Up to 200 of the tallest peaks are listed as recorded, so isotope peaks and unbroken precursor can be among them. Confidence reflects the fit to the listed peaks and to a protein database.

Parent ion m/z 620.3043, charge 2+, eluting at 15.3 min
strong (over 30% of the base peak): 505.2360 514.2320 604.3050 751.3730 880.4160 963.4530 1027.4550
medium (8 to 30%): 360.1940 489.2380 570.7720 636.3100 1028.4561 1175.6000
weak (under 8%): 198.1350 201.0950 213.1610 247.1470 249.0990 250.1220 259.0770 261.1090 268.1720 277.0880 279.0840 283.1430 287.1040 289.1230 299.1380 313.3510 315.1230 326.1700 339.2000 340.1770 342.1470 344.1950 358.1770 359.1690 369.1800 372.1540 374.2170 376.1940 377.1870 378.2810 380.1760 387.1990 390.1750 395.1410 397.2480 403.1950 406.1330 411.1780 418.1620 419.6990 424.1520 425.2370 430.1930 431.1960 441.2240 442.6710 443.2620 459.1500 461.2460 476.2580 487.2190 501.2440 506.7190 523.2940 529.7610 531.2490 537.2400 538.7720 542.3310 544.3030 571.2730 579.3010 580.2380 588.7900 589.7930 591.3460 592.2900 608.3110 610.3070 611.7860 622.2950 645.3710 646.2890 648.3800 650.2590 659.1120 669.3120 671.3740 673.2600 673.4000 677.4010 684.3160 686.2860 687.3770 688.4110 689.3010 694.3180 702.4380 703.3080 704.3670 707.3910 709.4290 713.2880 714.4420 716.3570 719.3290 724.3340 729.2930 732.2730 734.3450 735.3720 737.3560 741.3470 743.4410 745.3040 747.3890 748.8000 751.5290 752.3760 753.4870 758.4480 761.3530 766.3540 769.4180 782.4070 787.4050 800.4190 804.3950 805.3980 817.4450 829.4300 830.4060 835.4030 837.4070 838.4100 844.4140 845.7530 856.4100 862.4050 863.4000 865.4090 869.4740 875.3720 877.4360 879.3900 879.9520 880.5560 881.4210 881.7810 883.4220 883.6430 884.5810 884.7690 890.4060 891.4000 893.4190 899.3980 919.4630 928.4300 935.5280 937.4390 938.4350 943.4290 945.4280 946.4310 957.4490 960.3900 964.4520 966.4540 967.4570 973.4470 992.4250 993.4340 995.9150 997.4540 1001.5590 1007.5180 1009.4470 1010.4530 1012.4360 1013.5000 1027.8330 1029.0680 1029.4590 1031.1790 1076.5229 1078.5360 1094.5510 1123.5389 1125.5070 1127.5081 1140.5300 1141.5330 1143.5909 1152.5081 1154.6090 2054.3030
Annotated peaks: 213.16 (b2), 359.17 (y3-NH3), 360.19 (b3), 376.19 (y3), 424.15 (M[Oxidation]EF internal), 425.24 (b4-CH4SO), 430.19 (VENS internal), 461.25 (a4), 487.22 (y4-H2O), 489.24 (b4), 505.24 (y4), 514.23 (y8++), 537.24 (LM[Oxidation]EF internal), 538.77 (y9-CH4SO++), 570.77 (y9++), 571.27 (y9++ M+1), 604.31 (y5), 608.31 (a5), 611.79 (precursor-NH3++), 636.31 (b5), 671.37 (b6-CH4SO), 734.35 (y6-NH3), 735.37 (b6), 751.37 (y6), 752.38 (y6 M+1), 800.42 (b7-CH4SO), 862.41 (y7-H2O), 880.42 (y7), 881.42 (y7 M+1), 963.45 (y8-CH4SO), 964.45 (y8-CH4SO M+1), 1009.45 (y8-H2O), 1027.46 (y8), 1028.46 (y8 M+1), 1029.46 (y8 M+2), 1140.53 (y9), 1141.53 (y9 M+1)
Sequence: VLM[Oxidation]EFVENSR
Confidence in the match: 0.99
Other candidates: none close
PTMs: oxidation on M3; Molecular formula: C53H86N14O18S; Calculated monoisotopic mass: 1238.5965 Da; Precursor error: -2.0 ppm; Intensity explained: 70%; Bonds covered: 7 of 9; Measured neutral mass: 1238.594 Da

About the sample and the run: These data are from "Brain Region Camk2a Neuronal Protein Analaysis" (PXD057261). Organism: Mus musculus. Camk2a+ excitatory neurons in mice were labelled in vivo with a cell-type-specific BONCAT tool (mutant PheRS expressed under Camk2a-Cre), brain regions were dissected, and labelled nascent proteins were enriched and analysed by LC-MS. These runs compare cortex from a BONCAT transgenic mouse with a wild-type background control to identify labelled neuronal proteins. Sample conditions: extract: BONCAT-labelled protein enrichment (DBCO beads). Cleavage enzyme: trypsin. Data were collected on timsTOF Pro.